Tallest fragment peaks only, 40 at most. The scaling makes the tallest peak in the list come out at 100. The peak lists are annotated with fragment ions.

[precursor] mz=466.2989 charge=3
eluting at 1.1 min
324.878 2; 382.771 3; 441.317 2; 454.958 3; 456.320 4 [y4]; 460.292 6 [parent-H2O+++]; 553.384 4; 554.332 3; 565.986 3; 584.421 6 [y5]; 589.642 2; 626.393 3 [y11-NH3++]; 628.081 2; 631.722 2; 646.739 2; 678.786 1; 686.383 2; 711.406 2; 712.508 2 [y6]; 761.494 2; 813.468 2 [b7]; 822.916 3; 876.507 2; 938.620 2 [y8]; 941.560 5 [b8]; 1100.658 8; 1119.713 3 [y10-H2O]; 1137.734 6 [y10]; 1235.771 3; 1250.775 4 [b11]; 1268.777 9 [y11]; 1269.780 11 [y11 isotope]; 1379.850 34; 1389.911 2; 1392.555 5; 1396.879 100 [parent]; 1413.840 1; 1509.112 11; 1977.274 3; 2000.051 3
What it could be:
1. KMKAPEKKPLVK, probability 99%
Molecular formula: C64H117N17O15S
Error: +8.1 ppm
Bond coverage: 7 of 11
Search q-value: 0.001
Order not fixed by the main ion series: K3-A4, P5-E6, P9-V11

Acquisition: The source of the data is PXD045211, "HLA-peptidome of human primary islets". The specimen is from Homo sapiens. Sample conditions: material: pancreatic islets; clinical group: non-diabetic donor; treatment: none (untreated); extract: HLA class I-bound peptides (W6/32 immunoprecipitation). Proteolytic digestion was not part of the sample preparation. Recorded on timsTOF SCP.